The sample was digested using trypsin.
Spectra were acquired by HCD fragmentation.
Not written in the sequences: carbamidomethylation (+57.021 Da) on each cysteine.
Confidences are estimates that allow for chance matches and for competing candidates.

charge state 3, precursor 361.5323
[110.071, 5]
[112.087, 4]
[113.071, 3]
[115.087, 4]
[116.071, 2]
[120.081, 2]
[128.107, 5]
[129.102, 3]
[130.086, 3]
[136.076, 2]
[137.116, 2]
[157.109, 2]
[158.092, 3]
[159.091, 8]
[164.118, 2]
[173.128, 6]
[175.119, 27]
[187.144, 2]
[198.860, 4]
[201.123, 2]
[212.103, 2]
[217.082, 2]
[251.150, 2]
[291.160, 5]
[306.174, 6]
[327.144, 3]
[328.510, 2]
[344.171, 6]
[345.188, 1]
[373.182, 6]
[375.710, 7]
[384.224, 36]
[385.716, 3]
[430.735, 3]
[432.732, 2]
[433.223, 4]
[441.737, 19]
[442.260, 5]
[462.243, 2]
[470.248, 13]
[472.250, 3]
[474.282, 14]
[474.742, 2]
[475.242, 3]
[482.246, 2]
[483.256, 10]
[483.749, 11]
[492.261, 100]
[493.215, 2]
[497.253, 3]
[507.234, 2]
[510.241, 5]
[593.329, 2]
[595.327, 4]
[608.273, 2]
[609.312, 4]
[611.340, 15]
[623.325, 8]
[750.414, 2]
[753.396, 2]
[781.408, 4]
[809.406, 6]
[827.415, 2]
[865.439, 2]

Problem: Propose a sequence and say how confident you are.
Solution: VTDRHIWR (0.99)

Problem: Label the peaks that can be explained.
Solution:
imm. H	110.071
imm. R-NH3	112.087
y1-H2O+	157.109
y1-NH3+	158.092
imm. W	159.091
a2+	173.128
y1+	175.119
b2+	201.123
internal TD	217.082
internal HI	251.150
y4++	306.174
y7+++	328.510
y2-NH3+	344.171
internal TDR	373.182
y5-NH3++	375.710
y5++	384.224
y6-H2O++	432.732
y6-NH3++	433.223
y6++	441.737
b4+	472.250
y3+	474.282
y7-H2O++	483.256
y7-NH3++	483.749
y7++	492.261
internal TDRH	510.241
y4-H2O+	593.329
b5+	609.312
y4+	611.340
y5-NH3+	750.414
y6-NH3+	865.439